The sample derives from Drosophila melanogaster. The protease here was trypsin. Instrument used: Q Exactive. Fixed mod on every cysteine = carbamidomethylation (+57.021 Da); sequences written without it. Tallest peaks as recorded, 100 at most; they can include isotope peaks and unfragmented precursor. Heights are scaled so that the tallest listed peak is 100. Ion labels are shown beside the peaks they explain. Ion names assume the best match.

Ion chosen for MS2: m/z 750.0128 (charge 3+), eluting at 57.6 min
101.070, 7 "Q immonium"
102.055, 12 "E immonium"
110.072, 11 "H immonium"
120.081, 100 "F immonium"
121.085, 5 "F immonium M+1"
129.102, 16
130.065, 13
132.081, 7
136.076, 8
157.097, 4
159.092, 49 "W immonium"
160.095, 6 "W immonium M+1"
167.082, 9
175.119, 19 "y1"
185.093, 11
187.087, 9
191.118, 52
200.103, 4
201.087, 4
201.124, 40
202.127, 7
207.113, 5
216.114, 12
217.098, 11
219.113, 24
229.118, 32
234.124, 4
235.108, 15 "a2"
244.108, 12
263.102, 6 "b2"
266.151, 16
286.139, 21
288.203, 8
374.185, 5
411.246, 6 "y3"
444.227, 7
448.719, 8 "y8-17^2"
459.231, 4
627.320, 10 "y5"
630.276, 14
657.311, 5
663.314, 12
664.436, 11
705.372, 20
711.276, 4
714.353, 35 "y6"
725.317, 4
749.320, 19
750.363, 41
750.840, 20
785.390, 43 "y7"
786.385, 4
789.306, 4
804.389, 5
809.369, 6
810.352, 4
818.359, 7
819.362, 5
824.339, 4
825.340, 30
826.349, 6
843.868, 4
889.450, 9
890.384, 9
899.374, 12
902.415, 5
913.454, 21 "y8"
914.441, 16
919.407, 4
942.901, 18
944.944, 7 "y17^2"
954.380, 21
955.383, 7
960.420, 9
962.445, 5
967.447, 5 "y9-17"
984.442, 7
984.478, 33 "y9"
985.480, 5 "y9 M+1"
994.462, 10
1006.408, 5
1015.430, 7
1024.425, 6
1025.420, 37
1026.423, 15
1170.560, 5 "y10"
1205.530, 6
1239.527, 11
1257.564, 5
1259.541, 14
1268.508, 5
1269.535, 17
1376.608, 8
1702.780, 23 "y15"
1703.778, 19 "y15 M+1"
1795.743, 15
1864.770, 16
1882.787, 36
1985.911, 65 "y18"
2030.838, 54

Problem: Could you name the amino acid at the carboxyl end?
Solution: Residue: arginine (R).

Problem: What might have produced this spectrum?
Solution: FDPSVSTQESWAQASSEHVR
How sure: very strong
Likely co-fragmented peptide: AFFSCTSAHTCTGDGTAMVAR [z=3] - b2 = 219.11, y7 = 705.37, y13 = 1376.61, y17 = 1795.74, y18 = 1882.79